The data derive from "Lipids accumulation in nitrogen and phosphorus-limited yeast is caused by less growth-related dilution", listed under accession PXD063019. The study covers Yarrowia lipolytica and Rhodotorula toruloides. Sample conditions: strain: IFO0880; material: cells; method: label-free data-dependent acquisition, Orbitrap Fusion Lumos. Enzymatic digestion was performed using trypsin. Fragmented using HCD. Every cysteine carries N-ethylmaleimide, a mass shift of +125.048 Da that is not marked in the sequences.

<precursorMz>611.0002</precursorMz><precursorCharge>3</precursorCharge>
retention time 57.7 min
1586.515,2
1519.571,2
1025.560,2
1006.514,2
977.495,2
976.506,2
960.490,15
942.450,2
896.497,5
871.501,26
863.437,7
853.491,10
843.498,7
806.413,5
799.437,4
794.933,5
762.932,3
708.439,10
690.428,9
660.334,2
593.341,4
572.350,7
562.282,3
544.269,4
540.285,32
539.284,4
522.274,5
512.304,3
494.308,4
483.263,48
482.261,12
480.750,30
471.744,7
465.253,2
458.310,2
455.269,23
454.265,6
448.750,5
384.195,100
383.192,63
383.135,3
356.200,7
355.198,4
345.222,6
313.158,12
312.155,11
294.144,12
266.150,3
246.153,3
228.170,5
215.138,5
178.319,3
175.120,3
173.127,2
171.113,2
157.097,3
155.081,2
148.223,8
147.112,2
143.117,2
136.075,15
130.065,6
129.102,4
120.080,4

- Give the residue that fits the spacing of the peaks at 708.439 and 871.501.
  Here the gap is 163.062, a match for tyrosine (Y) with its residue mass of 163.063.

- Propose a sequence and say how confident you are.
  {"ELLRPVYPGSM[+15.9949]NLVAR": "confident"}

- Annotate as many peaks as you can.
  imm. Y 136.075; y1 175.120; a2 215.138; y2 246.153; y3 345.222; y9-CH4SO++ 448.750; y4 458.310; y9-H2O++ 471.744; y9++ 480.750; b4-H2O 494.308; y10++ 562.282; y5 572.350; y12++ 660.334; b6-H2O 690.428; b6 708.439; y14-CH4SO++ 762.932; y14++ 794.933; y8-CH4SO 799.437; y7 806.413; b7-H2O 853.491; y8 863.437; b7 871.501; y9-CH4SO 896.497; y9 960.490; b9 1025.560

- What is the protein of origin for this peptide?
  RHTO0S13e05138g1_1 (RHTO0S_13e05138g, A0A061BCJ7, Rhodotorula toruloides), residues 536 to 551; the same sequence is also encoded elsewhere (other genes: 1).

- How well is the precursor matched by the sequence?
  Since the calculated m/z is 611.0013, the error works out to -1.9 ppm.

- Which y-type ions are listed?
  y1, y2, y3, y4, y5, y7, y8, y9, y10, y12 and y14.

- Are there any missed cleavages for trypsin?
  Missed sites: 0.